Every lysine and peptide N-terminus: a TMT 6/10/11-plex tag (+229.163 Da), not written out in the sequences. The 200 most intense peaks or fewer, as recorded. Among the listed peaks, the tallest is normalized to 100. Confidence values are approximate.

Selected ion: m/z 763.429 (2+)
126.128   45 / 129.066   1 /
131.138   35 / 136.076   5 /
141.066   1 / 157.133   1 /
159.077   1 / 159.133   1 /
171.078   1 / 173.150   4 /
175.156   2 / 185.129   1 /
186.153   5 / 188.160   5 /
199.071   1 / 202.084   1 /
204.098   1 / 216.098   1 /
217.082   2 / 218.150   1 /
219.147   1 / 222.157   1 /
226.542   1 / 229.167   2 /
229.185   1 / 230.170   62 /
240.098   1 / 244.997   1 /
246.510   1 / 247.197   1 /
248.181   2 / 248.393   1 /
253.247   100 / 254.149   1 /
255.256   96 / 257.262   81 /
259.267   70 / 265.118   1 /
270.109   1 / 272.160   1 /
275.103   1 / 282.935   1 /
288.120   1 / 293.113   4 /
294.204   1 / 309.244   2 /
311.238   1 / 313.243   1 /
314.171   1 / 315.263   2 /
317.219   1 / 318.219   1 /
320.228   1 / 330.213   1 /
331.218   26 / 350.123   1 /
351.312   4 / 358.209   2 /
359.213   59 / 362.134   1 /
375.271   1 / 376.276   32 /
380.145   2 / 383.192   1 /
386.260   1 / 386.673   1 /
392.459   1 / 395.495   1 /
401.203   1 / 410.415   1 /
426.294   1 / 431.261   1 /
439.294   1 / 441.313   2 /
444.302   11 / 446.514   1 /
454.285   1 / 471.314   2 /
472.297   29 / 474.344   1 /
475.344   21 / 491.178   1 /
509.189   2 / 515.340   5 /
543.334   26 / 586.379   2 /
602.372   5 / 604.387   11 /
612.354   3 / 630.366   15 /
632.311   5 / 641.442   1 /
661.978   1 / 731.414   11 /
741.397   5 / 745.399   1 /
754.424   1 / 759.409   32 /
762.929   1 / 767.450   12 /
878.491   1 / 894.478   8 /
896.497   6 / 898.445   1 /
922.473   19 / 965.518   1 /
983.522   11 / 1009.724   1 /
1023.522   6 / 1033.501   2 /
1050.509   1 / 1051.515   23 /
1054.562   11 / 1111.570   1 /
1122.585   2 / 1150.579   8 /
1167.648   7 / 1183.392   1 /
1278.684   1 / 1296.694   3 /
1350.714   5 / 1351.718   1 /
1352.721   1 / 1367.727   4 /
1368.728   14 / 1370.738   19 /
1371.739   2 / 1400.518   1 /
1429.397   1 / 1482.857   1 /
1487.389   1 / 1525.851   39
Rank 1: ELASEYEVK
Reliability: 99%
PTMs: only the fixed ones; Chemical formula: C63[13C]8H114N12[15N]2O22; Bonds covered: 8 of 8; Protein match: Protein disulfide-isomerase (KIW84_052612, A0A9D4WP68); Order taken from the database: none
What each peak is: reporter ion at 126.128, reporter ion at 131.138, Imm-Y at 136.076, tag ion at 230.170, internal LAS-H2O at 254.149, internal ASE-H2O at 270.109, internal LAS at 272.160, internal ASE at 288.120, a1 at 331.218, b1 at 359.213, internal SEY-H2O at 362.134, y1 at 376.276, internal SEY at 380.145, internal LASE at 401.203, a2 at 444.302, b2-H2O at 454.285, b2 at 472.297, y2 at 475.344, internal SEYE at 509.189, a3 at 515.340, b3 at 543.334, y3-H2O at 586.379, a4 at 602.372, y3 at 604.387, b4-H2O at 612.354, b4 at 630.366, a5 at 731.414, b5-H2O at 741.397, precursor-H2O++ at 754.424, b5 at 759.409, y4 at 767.450, a6 at 894.478, y5 at 896.497, b6 at 922.473, y6-H2O at 965.518, y6 at 983.522, a7 at 1023.522, b7-H2O at 1033.501, b7 at 1051.515, y7 at 1054.562, a8 at 1122.585, b8 at 1150.579, y8 at 1167.648, precursor at 1525.851

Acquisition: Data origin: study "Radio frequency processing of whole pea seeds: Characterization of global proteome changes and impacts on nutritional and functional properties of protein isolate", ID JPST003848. The specimen is from Lathyrus oleraceus subsp. oleraceus. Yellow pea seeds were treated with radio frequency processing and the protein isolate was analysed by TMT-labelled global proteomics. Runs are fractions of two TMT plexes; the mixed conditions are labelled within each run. Conditions of this sample: material: seed protein isolate. Protease: trypsin. MS instrument: Q Exactive.